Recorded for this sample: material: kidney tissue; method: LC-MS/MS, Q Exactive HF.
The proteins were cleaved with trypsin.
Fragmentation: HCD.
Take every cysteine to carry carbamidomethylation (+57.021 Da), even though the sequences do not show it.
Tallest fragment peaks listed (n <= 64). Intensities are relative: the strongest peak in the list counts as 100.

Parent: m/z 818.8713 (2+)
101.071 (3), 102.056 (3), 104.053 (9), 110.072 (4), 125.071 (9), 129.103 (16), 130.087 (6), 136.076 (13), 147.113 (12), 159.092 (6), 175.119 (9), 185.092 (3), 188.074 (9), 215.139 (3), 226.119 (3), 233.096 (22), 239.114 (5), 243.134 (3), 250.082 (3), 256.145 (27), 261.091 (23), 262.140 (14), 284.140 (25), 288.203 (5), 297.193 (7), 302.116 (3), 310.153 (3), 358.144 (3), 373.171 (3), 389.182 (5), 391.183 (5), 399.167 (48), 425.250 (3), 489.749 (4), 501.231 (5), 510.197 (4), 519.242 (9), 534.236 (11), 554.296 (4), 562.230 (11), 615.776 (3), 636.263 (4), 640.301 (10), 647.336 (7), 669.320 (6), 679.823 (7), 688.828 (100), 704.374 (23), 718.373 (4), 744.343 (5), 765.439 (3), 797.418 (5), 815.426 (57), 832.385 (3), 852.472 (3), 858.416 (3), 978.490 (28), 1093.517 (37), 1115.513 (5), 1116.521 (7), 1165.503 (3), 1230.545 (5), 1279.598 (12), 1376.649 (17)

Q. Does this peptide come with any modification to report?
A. No, none.

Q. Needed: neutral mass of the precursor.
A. Multiplying (m/z − 1.00728) by 2 gives a neutral mass of 1635.728 Da.

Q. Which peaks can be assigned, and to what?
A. 147.113 is y1 +K | 262.140 is y2 +D | 391.183 is y3 +E | 519.242 is y4 +Q | 647.336 is y5 +K | 718.373 is y6 +A | 815.426 is y7 +P | 978.490 is y8 +Y | 489.749 is y8^2 | 1093.517 is y9 +D | 1279.598 is y10 +W | 640.301 is y10^2 | 1376.649 is y11 +P | 688.828 is y11^2 | 261.091 is b2 +ME | 358.144 is b3 +P | 129.103 is y1-H2O | 130.087 is y1-NH3 | 373.171 is y3-H2O | 501.231 is y4-H2O | 797.418 is y7-H2O | 679.823 is y11-H2O^2 | 744.343 is y12-H2O^2 | 233.096 is a2 | 256.145 is internal PW-CO | 284.140 is internal PW | 297.193 is internal PAK | 302.116 is internal WD | 399.167 is internal PWD | 425.250 is internal PAKQ | 554.296 is internal PAKQE | 562.230 is internal PWDY | 669.320 is internal PAKQED | 101.071 is Q immonium | 102.056 is E immonium | 104.053 is M immonium | 136.076 is Y immonium | 159.092 is W immonium

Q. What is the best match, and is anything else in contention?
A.
1. MEPWDYPAKQEDK - confident, 99%

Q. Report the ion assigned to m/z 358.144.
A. That peak, m/z 358.144, is b3: the first 3 residues (MEP), charge 1+.

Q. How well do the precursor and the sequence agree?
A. The calculated m/z is 818.8692, so the error is +2.5 ppm.

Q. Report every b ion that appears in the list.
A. b2 and b3.